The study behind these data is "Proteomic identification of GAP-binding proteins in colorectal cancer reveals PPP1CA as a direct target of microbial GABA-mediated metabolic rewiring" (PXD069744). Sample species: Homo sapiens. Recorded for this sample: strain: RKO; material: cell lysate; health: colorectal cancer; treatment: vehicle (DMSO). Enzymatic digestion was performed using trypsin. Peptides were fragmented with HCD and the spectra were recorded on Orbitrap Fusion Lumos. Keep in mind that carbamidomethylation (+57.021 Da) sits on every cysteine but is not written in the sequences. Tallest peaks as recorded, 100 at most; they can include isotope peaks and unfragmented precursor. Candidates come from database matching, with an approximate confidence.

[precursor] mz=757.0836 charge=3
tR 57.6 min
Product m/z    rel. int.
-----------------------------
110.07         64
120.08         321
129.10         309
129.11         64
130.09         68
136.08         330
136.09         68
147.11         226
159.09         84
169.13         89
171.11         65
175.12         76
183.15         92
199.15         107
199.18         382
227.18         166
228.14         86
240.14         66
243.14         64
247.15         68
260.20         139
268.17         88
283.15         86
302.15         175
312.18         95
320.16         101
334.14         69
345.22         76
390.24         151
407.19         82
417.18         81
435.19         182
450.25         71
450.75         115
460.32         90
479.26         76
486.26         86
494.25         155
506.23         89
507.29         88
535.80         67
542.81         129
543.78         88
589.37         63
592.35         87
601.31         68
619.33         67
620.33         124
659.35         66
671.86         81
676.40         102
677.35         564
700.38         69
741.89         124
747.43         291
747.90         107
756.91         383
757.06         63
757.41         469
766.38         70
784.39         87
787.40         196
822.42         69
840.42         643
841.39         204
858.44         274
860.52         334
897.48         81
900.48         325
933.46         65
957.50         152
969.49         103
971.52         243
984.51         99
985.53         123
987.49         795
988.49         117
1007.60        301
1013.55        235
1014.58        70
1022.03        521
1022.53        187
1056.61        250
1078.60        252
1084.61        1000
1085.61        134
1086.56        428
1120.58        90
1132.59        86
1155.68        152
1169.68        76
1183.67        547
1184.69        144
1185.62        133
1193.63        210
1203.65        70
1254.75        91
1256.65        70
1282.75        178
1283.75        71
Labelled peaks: y1 +K = 147.11, y3 +KD = 390.24, y5 +TE = 620.33, y6 +G = 677.35, y7 +Y = 840.42, y8 +F = 987.49, y8^2 = 494.25, y9 +V = 1086.56, y9^2 = 543.78, y10 +V = 1185.62, y11 +A = 1256.65, y18^2 = 1022.03, b2 +II = 227.18, b7 = 787.40, b8 +L = 900.48, b8^2 = 450.75, b9^2 +L = 507.29, b10 +A = 1084.61, b10^2 = 542.81, b11 +V = 1183.67, b11^2 = 592.35, b12 +V = 1282.75, y1-H2O = 129.10, y1-NH3 = 130.09, y5-NH3^2 = 302.15, y6-H2O = 659.35, y8-H2O = 969.49, a2 = 199.18, a11 = 1155.68, a12 = 1254.75, internal AV = 171.11, internal VV = 199.15, internal VF = 247.15, imm. F = 120.08, imm. Y = 136.08, y8 isotope = 988.49, y18^2 isotope = 1022.53, b10 isotope = 1085.61, b12 isotope = 1283.75
Best match: IISSDRDLLAVVFYGTEKDK - very high
Formula: C102H165N25O33
Monoisotopic mass: 2268.2002 Da
Precursor error: +12.7 ppm
Share of listed intensity explained: 55%
Backbone bonds with an ion: 12 of 19
Precursor neutral mass: 2268.229 Da
Order not shown by the fragments: S3-D7, T16-E17, K18-D19